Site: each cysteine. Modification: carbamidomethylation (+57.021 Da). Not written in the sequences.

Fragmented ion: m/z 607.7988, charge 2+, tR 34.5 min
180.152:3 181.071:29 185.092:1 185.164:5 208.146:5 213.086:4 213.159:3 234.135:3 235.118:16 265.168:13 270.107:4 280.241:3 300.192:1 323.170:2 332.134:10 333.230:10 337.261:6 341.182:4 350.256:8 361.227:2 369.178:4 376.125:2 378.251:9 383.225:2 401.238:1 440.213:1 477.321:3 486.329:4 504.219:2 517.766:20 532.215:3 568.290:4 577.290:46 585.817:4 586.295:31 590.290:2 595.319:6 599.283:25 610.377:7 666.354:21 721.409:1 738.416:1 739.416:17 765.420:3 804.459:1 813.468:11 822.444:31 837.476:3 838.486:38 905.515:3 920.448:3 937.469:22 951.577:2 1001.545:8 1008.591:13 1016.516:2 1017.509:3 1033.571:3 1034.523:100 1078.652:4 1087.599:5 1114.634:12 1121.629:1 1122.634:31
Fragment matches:
mz,ion
595.319,y5
666.354,y6
765.420,y7
822.444,y8
937.469,y9
1034.523,y10
517.766,y10^2
181.071,b1
920.448,y9-NH3
1016.516,y10-H2O
599.283,parent-NH3^2
185.092,internal-PD-CO
213.086,internal-PD
270.107,internal-PDG
369.178,internal-PDGV
440.213,internal-PDGVA
Interpretation: (carb)-HPDGVASVSFR
P(correct): 99%
Alternatives: none
Theoretical neutral mass: 1213.5840 Da
Intensity explained: 43%
Protein: 17S U2 SnRNP complex component HTATSF1 (HTATSF1, O43719)
Protein positions: 310-320
Residues whose order the peaks leave open: S7-R11

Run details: The sample derives from Homo sapiens. Recorded for this sample: strain: BT-474; material: cultured breast cancer cells; extract: full proteome, hydrophilic strong anion exchange fractionation; fraction: 5. Digest: trypsin. Acquired with HCD fragmentation.